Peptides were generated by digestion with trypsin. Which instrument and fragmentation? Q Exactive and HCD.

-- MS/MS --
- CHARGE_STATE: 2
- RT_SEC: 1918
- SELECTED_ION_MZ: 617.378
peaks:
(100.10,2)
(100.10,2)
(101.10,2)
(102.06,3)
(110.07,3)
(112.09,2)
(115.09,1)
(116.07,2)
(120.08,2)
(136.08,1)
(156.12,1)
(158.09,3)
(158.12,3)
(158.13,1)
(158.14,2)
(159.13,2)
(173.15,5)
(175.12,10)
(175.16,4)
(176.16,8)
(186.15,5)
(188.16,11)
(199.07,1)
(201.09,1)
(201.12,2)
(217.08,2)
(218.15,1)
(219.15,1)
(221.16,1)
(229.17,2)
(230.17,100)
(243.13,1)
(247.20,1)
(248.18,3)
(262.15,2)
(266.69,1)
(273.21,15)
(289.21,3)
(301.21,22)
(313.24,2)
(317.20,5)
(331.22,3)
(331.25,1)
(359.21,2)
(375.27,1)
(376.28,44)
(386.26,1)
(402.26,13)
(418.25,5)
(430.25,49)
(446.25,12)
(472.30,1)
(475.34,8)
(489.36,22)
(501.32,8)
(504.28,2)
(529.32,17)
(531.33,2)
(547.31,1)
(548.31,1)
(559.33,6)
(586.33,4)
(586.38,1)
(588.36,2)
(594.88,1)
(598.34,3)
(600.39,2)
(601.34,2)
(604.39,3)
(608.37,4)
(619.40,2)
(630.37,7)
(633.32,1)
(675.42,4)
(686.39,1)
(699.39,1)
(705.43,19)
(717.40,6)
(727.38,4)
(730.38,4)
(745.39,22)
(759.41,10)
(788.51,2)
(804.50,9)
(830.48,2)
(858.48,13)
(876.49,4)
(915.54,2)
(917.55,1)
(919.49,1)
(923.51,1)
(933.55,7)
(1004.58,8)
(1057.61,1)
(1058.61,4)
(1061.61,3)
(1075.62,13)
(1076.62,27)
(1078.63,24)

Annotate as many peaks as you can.
y1 376.28
y2 475.34
y3 604.39
y4 675.42
y5 788.51
y6 917.55
b1 317.20
b2 446.25
b3 559.33
b4 630.37
b5 759.41
b6 858.48
y3-H2O 586.38
a1 289.21
a2 418.25
a3 531.33
a6 830.48
precursor-H2O++ 608.37
immonium E 102.06
cleaved tag 230.17

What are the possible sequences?
(tmt)-SELAEVK(tmt)
Probability correct: 90%